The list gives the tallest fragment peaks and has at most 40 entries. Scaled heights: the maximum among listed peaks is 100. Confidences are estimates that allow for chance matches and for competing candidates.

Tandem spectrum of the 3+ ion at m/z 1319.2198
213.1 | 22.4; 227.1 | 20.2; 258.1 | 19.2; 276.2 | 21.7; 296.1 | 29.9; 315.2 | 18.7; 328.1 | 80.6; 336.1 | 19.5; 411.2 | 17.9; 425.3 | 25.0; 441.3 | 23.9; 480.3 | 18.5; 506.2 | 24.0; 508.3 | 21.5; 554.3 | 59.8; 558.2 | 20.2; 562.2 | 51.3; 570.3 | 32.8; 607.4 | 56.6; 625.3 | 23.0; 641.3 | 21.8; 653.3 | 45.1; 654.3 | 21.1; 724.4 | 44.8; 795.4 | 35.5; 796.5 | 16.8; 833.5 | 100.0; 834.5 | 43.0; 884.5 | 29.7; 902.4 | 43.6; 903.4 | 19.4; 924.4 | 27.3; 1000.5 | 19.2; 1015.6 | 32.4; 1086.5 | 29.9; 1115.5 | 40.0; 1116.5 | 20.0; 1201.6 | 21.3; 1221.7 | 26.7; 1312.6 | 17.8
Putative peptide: no reliable match
Measured neutral mass: 3954.638 Da

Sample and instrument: The analysed material came from Mus musculus. Measurements were performed with Orbitrap Fusion Lumos as the instrument. Expect fragment mass errors of up to 0.5 m/z.